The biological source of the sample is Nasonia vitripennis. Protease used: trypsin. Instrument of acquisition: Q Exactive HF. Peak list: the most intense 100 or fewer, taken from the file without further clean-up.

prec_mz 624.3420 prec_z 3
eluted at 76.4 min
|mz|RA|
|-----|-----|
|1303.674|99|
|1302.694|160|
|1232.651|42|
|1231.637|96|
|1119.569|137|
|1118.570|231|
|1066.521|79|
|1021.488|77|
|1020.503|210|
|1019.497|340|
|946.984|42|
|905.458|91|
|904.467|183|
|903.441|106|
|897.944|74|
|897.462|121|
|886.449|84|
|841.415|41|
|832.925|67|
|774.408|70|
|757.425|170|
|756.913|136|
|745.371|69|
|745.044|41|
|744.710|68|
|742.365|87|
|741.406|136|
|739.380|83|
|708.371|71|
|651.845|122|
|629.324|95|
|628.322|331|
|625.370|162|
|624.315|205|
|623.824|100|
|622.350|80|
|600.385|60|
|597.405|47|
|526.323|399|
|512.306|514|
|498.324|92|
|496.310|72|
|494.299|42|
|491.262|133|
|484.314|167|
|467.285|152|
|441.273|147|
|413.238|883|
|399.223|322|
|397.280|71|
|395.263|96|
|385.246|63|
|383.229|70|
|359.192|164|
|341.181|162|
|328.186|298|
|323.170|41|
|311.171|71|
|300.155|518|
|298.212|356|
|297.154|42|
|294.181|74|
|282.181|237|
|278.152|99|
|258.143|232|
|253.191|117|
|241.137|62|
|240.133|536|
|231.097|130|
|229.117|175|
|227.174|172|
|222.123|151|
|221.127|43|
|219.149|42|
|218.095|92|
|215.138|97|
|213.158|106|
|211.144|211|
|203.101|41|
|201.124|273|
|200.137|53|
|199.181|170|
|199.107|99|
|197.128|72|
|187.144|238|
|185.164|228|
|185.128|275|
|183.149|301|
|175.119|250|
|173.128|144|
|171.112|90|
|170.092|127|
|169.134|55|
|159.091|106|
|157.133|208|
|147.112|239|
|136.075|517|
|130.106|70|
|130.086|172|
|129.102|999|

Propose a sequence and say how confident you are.
1) EKTPIALVDYIHNVMK (near certain, 99%)

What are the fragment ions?
129.102: y(1)-H2O, 130.086: y(1)-NH3, 130.106: y(1)-H2O iso1, 136.075: Y immonium, 147.112: y(1), 240.133: b(2)-H2O, 241.137: b(2)-H2O iso1, 258.143: b(2), 278.152: y(2), 282.181: int(PIA), 298.212: int(IAL), 328.186: int(LVD), 341.181: b(3)-H2O, 359.192: b(3), 383.229: int(TPIA), 395.263: int(PIAL), 397.280: int(IALV), 399.223: int(ALVD), 491.262: y(4), 622.350: b(11)^2, 628.322: y(5), 629.324: y(5) iso1, 651.845: y(11)^2, 739.380: b(13)-NH3^2, 741.406: y(6), 756.913: y(13)^2, 904.467: y(7), 1019.497: y(8), 1020.503: y(8) iso1, 1118.570: y(9), 1119.569: y(9) iso1, 1231.637: y(10), 1302.694: y(11)

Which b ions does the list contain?
b2, b3 and b11.

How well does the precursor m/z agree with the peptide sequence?
m/z calculated: 624.3414. Resulting error: +1.0 ppm.

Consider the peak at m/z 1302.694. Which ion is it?
What appears at m/z 1302.694 is y(11), namely the last 11 residues (ALVDYIHNVMK), charge 1+.